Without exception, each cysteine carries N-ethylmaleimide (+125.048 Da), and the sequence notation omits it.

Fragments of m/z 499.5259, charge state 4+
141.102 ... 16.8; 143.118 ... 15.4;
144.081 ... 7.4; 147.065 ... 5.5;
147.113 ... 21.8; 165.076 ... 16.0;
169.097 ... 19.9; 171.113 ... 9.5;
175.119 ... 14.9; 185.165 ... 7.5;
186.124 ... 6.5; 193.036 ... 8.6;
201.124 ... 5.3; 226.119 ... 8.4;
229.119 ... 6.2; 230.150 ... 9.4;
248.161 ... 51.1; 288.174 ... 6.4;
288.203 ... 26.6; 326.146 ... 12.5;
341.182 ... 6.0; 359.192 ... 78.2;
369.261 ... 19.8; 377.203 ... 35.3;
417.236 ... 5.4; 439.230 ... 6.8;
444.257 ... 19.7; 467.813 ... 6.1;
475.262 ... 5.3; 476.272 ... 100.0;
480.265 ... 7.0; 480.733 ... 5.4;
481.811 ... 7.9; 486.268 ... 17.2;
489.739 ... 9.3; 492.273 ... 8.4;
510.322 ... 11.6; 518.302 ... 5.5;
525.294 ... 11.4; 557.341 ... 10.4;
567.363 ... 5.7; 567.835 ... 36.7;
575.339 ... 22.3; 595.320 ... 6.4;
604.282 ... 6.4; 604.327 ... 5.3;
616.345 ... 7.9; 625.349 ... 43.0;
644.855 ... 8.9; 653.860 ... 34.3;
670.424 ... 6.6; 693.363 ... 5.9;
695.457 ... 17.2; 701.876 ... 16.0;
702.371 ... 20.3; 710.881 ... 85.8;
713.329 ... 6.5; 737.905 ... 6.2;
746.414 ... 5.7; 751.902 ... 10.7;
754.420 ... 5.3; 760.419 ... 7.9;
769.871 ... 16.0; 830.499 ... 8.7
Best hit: VLRPTKPAVGDDGNVVETK
Confidence in the match: 99%
Mods: none
Theoretical neutral mass: 1994.0797 Da
Precursor error: -2.6 ppm
Share of listed intensity explained: 71%
Backbone bonds with an ion: 13 of 18
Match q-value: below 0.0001
Source protein: Dynein heavy chain, cytoplasmic (Dhc64C, P37276)
Measured neutral mass: 1994.074 Da
Assignments: 147.113 = y_1 +K, 248.161 = y_2 +T, 377.203 = y_3 +E, 476.272 = y_4 +V, 575.339 = y_5 +V, 288.174 = y_5++, 369.261 = b_3 +VLR, 567.363 = b_5 +PT, 695.457 = b_6 +K, 481.811 = b_9++ +PAV, 510.322 = b_10++ +G, 567.835 = b_11++ +D, 625.349 = b_12++ +D, 417.236 = b_12+++, 653.860 = b_13++ +G, 710.881 = b_14++ +N, 760.419 = b_15++ +V, 230.150 = y_2-H2O, 359.192 = y_3-H2O, 616.345 = b_12-H2O++, 644.855 = b_13-H2O++, 701.876 = b_14-H2O++, 702.371 = b_14-NH3++, 751.902 = b_15-NH3++, 185.165 = a_2, 141.102 = internal-PA-CO, 143.118 = internal-AV-CO, 169.097 = internal-PA, 171.113 = internal-AV, 201.124 = internal-VE-CO, 229.119 = internal-VE

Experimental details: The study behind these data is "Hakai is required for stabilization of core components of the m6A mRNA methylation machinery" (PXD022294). The sample under study is from Drosophila melanogaster. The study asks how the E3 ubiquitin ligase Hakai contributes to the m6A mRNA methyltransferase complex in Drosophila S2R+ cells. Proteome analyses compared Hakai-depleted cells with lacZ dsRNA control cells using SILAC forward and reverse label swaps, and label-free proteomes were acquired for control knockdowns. The proteins had been digested by trypsin. Data were collected with HCD fragmentation on Q Exactive Plus.